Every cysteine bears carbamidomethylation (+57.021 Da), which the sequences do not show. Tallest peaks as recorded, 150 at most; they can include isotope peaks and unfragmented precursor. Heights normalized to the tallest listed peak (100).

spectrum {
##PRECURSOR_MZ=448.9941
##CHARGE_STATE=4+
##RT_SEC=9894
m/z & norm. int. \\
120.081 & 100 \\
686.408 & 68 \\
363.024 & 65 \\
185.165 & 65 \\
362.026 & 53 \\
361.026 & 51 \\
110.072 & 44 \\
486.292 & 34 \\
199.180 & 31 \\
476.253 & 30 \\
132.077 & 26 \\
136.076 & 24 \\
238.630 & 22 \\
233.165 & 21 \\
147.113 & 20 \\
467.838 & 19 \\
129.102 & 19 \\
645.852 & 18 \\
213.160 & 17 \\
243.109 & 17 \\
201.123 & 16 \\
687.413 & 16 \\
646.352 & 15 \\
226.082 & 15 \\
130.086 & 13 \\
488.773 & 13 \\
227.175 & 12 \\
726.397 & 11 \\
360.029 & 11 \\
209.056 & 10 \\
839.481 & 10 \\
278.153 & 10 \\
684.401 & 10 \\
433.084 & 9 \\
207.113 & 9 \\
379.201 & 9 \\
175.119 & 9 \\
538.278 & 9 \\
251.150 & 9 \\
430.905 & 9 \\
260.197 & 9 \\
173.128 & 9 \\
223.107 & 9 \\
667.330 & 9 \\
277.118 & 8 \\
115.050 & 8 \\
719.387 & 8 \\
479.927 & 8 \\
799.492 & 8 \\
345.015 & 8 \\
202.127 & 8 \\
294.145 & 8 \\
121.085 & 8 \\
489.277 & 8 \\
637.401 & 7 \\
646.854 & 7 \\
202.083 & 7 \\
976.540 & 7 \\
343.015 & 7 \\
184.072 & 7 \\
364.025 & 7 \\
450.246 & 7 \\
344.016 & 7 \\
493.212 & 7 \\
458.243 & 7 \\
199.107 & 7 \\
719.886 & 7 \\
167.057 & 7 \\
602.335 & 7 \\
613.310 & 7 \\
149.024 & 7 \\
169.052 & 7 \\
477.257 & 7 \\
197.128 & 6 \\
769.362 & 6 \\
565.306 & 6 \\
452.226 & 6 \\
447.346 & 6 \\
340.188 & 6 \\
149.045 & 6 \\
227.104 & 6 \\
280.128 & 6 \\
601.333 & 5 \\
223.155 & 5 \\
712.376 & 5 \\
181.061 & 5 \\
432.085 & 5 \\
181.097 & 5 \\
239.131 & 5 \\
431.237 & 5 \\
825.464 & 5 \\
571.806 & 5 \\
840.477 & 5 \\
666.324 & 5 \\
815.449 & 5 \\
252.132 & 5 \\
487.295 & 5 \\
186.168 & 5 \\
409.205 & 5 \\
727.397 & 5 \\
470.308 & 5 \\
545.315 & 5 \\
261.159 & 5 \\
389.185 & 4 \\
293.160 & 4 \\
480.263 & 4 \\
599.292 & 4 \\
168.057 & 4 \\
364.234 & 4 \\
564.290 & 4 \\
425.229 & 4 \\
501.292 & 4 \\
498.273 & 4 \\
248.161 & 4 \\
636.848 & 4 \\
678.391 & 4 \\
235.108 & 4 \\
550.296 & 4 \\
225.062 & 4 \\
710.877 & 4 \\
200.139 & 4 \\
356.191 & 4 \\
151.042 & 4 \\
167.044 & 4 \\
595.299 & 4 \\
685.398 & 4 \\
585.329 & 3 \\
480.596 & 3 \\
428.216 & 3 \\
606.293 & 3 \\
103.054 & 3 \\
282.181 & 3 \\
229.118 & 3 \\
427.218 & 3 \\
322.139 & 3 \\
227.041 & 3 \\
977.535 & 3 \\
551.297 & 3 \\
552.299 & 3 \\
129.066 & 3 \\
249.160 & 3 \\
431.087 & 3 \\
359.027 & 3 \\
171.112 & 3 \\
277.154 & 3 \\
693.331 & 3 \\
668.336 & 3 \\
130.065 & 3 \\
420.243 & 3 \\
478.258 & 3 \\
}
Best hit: NQIFSNLHIIHPTMK - firm, 99%
Modifications: none
Formula: C81H129N23O21S
Theoretical neutral mass: 1791.9454 Da
Precursor error: +1.0 ppm
Protein match: Dynein axonemal heavy chain 12 (DNAH12, Q6ZR08)
Location: 198-212
Order not shown by the fragments: N1-Q2
Interpreted peaks: 120.081 imm(F) | 110.072 imm(H) | 476.253 y(4) | 238.630 y(4)^2 | 147.113 y(1) | 129.102 y(1)-H2O | 645.852 y(11)^2 | 243.109 b(2) | 646.352 y(11)^2 iso1 | 226.082 b(2)-NH3 | 130.086 y(1)-NH3 | 488.773 y(8)^2 | 726.397 y(6) | 839.481 y(7) | 278.153 y(2) | 379.201 y(3) | 430.905 y(11)^3 | 719.387 y(12)^2 | 479.927 y(12)^3 | 121.085 imm(F) iso1 | 489.277 y(8)^2 iso1 | 646.854 y(11)^2 iso2 | 976.540 y(8) | 458.243 y(4)-H2O | 719.886 y(12)^2 iso1 | 602.335 y(10)^2 | 613.310 y(5) | 477.257 y(4) iso1 | 452.226 SNLH internal | 181.097 y(3)-H2O^2 | 239.131 y(4)^2 iso1 | 431.237 y(11)^3 iso1 | 840.477 y(7) iso1 | 727.397 y(6) iso1 | 545.315 y(9)^2 | 480.263 y(12)^3 iso1 | 364.234 LHI internal | 501.292 HIIH internal | 636.848 y(11)-H2O^2 | 710.877 y(12)-NH3^2 | 356.191 b(3) | 595.299 y(5)-H2O | 480.596 y(12)^3 iso2 | 977.535 y(8) iso1 | 420.243 y(7)^2 | 478.258 y(4) iso2

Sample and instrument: The sample was taken from Homo sapiens. For digestion, trypsin was used. Fragmentation: HCD.